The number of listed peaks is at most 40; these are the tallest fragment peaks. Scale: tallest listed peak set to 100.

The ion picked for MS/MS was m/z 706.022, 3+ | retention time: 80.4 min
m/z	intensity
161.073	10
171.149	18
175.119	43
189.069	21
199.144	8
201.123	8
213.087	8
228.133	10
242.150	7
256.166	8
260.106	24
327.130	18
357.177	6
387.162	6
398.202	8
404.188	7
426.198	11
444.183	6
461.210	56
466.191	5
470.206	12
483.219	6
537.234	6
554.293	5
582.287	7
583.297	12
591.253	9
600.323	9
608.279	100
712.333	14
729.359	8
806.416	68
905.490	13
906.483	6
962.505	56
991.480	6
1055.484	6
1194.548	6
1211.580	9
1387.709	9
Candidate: [Carbamidomethyl]-MALNLEPDNVGVVVFGNDR
How sure: 55%
Alternatives: M[Carbamidomethyl]ALNLEPDNVGVVVFGNDR 30%
The doubt is over which residue is modified.
Source protein: ATPase F1/V1/A1 complex alpha/beta subunit N-terminal domain-containing protein (DPMN_112924, A0A9D4KHA9)
Protein positions: 1-19
Observed mass: 2115.044 Da
Assigned peaks (best match): 161.073 is a1, 171.149 is VV-CO internal, 175.119 is y1, 189.069 is b1, 199.144 is VV internal, 213.087 is PD internal, 228.133 is LN internal, 256.166 is VGV internal, 260.106 is b2, 327.130 is PDN internal, 357.177 is NLE internal, 387.162 is y3-NH3, 404.188 is y3, 426.198 is PDNV internal, 444.183 is y4-NH3, 461.210 is y4, 470.206 is b4-NH3, 483.219 is PDNVG internal, 582.287 is PDNVGV internal, 583.297 is b5-NH3, 591.253 is y5-NH3, 600.323 is b5, 608.279 is y5, 712.333 is b6-NH3, 729.359 is b6, 806.416 is y7, 905.490 is y8, 962.505 is y9, 1055.484 is b9, 1194.548 is b11-NH3, 1211.580 is b11, 1387.709 is y13

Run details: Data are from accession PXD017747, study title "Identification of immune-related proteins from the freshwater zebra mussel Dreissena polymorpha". The sample comes from Dreissena polymorpha. The digesting enzyme was trypsin. What were the spectra measured on? Q Exactive HF.